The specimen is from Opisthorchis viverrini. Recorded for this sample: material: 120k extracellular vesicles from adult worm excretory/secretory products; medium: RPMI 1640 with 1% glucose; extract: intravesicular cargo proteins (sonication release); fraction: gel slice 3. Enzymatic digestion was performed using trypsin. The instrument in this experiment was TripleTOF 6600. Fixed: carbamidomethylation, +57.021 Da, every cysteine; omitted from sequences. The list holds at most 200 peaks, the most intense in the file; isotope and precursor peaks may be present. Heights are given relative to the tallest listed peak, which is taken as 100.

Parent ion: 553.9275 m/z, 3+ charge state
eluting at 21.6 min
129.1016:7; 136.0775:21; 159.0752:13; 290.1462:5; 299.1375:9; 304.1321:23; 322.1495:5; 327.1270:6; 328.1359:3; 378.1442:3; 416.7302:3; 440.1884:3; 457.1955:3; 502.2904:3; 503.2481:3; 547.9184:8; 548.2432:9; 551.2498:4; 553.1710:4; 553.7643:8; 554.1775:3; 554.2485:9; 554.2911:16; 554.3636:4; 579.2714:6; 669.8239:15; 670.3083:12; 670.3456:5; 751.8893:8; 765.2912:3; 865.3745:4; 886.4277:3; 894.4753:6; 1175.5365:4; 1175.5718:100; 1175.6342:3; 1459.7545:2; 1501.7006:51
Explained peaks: 136.0775: imm(Y) | 159.0752: b2 | 290.1462: y2 | 304.1321: b3-H2O | 547.9184: parent-H2O 3+ | 548.2432: parent-H2O 3+ isotope | 669.8239: y11 2+ | 1175.5718: y10 | 1501.7006: y12
Proposed peptides:
  GTYYPLTGMKEEDR, fairly high
Calculated mass: 1658.7610 Da
Explained intensity: 62%
Backbone bonds with an ion: 4 of 13
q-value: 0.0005
Precursor neutral mass: 1658.761 Da